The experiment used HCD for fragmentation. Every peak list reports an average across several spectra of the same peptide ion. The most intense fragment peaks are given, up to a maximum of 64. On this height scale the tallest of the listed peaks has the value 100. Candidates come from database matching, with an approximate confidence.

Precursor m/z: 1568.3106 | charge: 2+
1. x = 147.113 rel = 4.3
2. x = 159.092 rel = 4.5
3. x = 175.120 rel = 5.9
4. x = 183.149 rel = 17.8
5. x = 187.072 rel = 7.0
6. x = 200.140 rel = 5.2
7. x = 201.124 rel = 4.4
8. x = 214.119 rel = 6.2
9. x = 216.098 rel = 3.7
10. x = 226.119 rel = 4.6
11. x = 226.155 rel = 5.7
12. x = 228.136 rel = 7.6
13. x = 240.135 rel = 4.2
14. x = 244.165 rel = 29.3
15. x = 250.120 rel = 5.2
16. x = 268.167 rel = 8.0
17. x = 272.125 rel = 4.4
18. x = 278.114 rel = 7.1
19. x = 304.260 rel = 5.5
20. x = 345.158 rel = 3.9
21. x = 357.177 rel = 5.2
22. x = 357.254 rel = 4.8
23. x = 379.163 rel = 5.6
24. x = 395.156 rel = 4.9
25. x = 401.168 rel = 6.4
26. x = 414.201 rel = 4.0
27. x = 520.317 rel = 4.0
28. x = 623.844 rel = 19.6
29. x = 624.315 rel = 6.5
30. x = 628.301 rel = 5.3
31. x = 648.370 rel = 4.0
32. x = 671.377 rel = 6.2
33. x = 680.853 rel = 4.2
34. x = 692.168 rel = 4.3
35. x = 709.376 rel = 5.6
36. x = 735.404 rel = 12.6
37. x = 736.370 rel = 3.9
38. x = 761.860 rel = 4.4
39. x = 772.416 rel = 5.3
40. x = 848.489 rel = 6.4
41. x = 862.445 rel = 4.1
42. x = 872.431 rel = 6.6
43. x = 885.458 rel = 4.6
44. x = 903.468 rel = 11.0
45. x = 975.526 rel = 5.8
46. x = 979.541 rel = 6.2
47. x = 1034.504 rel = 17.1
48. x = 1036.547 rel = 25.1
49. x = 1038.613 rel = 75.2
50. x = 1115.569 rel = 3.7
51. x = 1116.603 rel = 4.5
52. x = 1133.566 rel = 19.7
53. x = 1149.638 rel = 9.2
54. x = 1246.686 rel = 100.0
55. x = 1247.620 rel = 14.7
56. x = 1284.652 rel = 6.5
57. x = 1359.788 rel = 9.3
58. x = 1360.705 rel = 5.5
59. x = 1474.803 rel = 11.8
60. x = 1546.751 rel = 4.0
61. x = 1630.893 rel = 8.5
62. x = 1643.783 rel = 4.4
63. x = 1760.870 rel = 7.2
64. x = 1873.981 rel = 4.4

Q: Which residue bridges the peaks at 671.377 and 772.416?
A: Subtraction gives 101.039, which matches the residue mass of threonine (T) (101.048).

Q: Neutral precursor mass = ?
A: In daltons, 3134.607, from (m/z − 1.00728) × 2.

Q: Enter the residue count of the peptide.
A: The peptide is 28 residues long.

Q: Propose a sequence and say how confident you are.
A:
1) IKNSVETMMVNLEGVDIP[Oxidation]LGMISQYLPK | 0.98

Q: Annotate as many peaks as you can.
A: y2 = 244.165 | y9 = 1036.547 | b10 = 1133.566 | b9 = 1034.504 | b11 = 1247.620 | y6 = 735.404 | b8 = 903.468 | y10 = 1149.638 | b16 = 1760.870 | b16-17^2+ = 872.431 | y7 = 848.489 | internal-EGVD = 401.168 | y8 = 979.541 | b6 = 671.377 | y2-18 = 226.155 | internal-SQY = 379.163 | b12 = 1360.705 | b7 = 772.416 | internal-NLE = 357.177 | y3 = 357.254 | b8-18 = 885.458 | internal-GVD = 272.125 | b17 = 1873.981 | y1 = 147.113 | internal-NLEG = 414.201 | y5 = 648.370 | b14 = 1546.751 | y4 = 520.317 | internal-MVN = 345.158 | b10-18 = 1115.569

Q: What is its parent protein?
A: D-tagatose-1,6-bisphosphate aldolase subunit GatZ (gatZ, P0C8J8), residues 358 to 385.